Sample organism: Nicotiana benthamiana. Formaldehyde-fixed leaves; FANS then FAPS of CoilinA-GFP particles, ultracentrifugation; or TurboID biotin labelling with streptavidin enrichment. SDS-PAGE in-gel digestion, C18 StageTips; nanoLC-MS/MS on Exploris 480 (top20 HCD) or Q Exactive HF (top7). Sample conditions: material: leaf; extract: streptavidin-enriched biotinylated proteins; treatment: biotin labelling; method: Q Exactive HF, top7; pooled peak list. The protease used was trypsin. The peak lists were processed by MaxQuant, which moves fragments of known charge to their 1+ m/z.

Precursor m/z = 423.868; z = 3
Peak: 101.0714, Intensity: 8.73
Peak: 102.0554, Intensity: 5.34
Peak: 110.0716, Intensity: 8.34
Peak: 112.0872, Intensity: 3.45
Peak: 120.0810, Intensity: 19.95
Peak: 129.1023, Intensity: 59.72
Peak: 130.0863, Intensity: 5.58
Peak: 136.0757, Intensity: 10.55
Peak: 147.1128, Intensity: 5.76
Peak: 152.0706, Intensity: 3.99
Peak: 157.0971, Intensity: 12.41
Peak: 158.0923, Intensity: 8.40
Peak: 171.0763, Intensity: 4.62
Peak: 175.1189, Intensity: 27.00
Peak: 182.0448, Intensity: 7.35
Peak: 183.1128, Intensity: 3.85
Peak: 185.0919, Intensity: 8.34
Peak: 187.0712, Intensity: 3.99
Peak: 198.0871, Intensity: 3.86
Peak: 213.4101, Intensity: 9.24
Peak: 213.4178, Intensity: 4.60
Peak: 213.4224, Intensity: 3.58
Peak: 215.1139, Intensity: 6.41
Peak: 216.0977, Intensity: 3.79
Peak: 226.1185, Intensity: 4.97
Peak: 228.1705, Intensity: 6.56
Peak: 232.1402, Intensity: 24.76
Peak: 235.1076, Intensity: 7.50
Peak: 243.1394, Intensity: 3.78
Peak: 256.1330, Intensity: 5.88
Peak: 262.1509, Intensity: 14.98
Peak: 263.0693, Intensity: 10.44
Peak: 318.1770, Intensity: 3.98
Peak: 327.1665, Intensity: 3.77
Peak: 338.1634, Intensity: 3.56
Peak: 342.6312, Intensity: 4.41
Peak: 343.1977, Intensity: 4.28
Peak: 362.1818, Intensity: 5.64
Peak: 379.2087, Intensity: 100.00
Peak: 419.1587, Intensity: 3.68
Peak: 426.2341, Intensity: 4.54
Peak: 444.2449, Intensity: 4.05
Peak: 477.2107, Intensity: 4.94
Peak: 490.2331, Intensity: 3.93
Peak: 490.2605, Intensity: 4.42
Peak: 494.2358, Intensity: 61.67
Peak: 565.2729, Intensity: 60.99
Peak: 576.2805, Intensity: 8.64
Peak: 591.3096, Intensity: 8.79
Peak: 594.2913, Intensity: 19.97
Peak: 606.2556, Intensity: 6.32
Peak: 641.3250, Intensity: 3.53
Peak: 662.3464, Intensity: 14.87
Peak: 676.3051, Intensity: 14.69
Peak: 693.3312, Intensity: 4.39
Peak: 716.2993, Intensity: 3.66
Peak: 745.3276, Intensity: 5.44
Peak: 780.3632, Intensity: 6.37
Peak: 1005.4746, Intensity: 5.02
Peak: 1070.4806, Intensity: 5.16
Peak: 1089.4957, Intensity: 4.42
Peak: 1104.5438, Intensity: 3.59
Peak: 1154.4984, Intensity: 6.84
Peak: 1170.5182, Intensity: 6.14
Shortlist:
1. VKDM[Oxidation]SQADFGR [very strong]
PTMs: oxidation on M4; Elemental formula: C52H84N16O19S; Calculated mass: 1268.5819 Da; Backbone bonds with an ion: 10 of 10; Precursor neutral mass: 1268.582 Da; Stretches of unproven order: none
Assigned peaks:
Peak: 101.0714, Intensity: 8.73 = imm. Q
Peak: 102.0554, Intensity: 5.34 = n/a
Peak: 110.0716, Intensity: 8.34 = n/a
Peak: 112.0872, Intensity: 3.45 = imm. R-NH3
Peak: 120.0810, Intensity: 19.95 = imm. F
Peak: 129.1023, Intensity: 59.72 = n/a
Peak: 130.0863, Intensity: 5.58 = n/a
Peak: 136.0757, Intensity: 10.55 = n/a
Peak: 147.1128, Intensity: 5.76 = n/a
Peak: 152.0706, Intensity: 3.99 = n/a
Peak: 157.0971, Intensity: 12.41 = n/a
Peak: 158.0923, Intensity: 8.40 = y1-NH3+
Peak: 171.0763, Intensity: 4.62 = n/a
Peak: 175.1189, Intensity: 27.00 = y1+
Peak: 182.0448, Intensity: 7.35 = n/a
Peak: 183.1128, Intensity: 3.85 = n/a
Peak: 185.0919, Intensity: 8.34 = n/a
Peak: 187.0712, Intensity: 3.99 = internal-AD
Peak: 198.0871, Intensity: 3.86 = internal-SQ-H2O
Peak: 213.4101, Intensity: 9.24 = n/a
Peak: 213.4178, Intensity: 4.60 = n/a
Peak: 213.4224, Intensity: 3.58 = n/a
Peak: 215.1139, Intensity: 6.41 = y2-NH3+
Peak: 216.0977, Intensity: 3.79 = internal-SQ
Peak: 226.1185, Intensity: 4.97 = n/a
Peak: 228.1705, Intensity: 6.56 = b2+
Peak: 232.1402, Intensity: 24.76 = y2+
Peak: 235.1076, Intensity: 7.50 = n/a
Peak: 243.1394, Intensity: 3.78 = n/a
Peak: 256.1330, Intensity: 5.88 = n/a
Peak: 262.1509, Intensity: 14.98 = n/a
Peak: 263.0693, Intensity: 10.44 = internal-DM[Oxidation]
Peak: 318.1770, Intensity: 3.98 = n/a
Peak: 327.1665, Intensity: 3.77 = n/a
Peak: 338.1634, Intensity: 3.56 = y6-H2O++
Peak: 342.6312, Intensity: 4.41 = n/a
Peak: 343.1977, Intensity: 4.28 = b3+
Peak: 362.1818, Intensity: 5.64 = y3-NH3+
Peak: 379.2087, Intensity: 100.00 = y3+
Peak: 419.1587, Intensity: 3.68 = n/a
Peak: 426.2341, Intensity: 4.54 = b4-CH4SO+
Peak: 444.2449, Intensity: 4.05 = n/a
Peak: 477.2107, Intensity: 4.94 = y4-NH3+
Peak: 490.2331, Intensity: 3.93 = b4+
Peak: 490.2605, Intensity: 4.42 = n/a
Peak: 494.2358, Intensity: 61.67 = y4+
Peak: 565.2729, Intensity: 60.99 = y5+
Peak: 576.2805, Intensity: 8.64 = n/a
Peak: 591.3096, Intensity: 8.79 = n/a
Peak: 594.2913, Intensity: 19.97 = n/a
Peak: 606.2556, Intensity: 6.32 = n/a
Peak: 641.3250, Intensity: 3.53 = b6-CH4SO+
Peak: 662.3464, Intensity: 14.87 = n/a
Peak: 676.3051, Intensity: 14.69 = y6-NH3+
Peak: 693.3312, Intensity: 4.39 = y6+
Peak: 716.2993, Intensity: 3.66 = n/a
Peak: 745.3276, Intensity: 5.44 = n/a
Peak: 780.3632, Intensity: 6.37 = y7+
Peak: 1005.4746, Intensity: 5.02 = n/a
Peak: 1070.4806, Intensity: 5.16 = n/a
Peak: 1089.4957, Intensity: 4.42 = n/a
Peak: 1104.5438, Intensity: 3.59 = n/a
Peak: 1154.4984, Intensity: 6.84 = n/a
Peak: 1170.5182, Intensity: 6.14 = y10+